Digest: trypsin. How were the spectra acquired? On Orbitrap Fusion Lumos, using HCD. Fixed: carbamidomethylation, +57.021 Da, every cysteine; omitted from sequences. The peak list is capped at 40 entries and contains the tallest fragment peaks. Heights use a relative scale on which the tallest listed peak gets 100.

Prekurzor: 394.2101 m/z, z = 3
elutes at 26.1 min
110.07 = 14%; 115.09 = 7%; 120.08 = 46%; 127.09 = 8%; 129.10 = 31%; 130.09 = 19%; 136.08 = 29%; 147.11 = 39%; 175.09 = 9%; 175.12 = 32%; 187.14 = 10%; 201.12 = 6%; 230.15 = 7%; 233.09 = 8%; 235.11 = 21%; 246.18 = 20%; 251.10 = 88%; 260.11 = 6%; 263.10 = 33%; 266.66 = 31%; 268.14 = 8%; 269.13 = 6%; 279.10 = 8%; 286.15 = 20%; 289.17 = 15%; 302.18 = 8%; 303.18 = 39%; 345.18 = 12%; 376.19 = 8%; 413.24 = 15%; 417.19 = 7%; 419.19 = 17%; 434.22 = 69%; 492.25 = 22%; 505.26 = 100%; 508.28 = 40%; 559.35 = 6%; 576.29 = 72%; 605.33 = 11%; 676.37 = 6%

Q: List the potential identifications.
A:
1) TKDFLAAMQR, near certain

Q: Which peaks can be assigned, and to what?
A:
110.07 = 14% unassigned; 115.09 = 7% unassigned; 120.08 = 46% Imm-F; 127.09 = 8% unassigned; 129.10 = 31% unassigned; 130.09 = 19% unassigned; 136.08 = 29% unassigned; 147.11 = 39% unassigned; 175.09 = 9% unassigned; 175.12 = 32% y1; 187.14 = 10% unassigned; 201.12 = 6% unassigned; 230.15 = 7% b2; 233.09 = 8% unassigned; 235.11 = 21% internal-DF-CO; 246.18 = 20% unassigned; 251.10 = 88% unassigned; 260.11 = 6% internal-MQ; 263.10 = 33% internal-DF; 266.66 = 31% unassigned; 268.14 = 8% unassigned; 269.13 = 6% unassigned; 279.10 = 8% unassigned; 286.15 = 20% y2-NH3; 289.17 = 15% unassigned; 302.18 = 8% unassigned; 303.18 = 39% y2; 345.18 = 12% b3; 376.19 = 8% internal-DFL; 413.24 = 15% unassigned; 417.19 = 7% y3-NH3; 419.19 = 17% unassigned; 434.22 = 69% y3; 492.25 = 22% b4; 505.26 = 100% y4; 508.28 = 40% unassigned; 559.35 = 6% unassigned; 576.29 = 72% y5; 605.33 = 11% b5; 676.37 = 6% b6

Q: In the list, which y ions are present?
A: y1, y2, y3, y4 and y5.

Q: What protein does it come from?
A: Large ribosomal subunit protein uL4c (RPL4, O50061), residues 189 to 198; it is shared, with other genes numbering 2.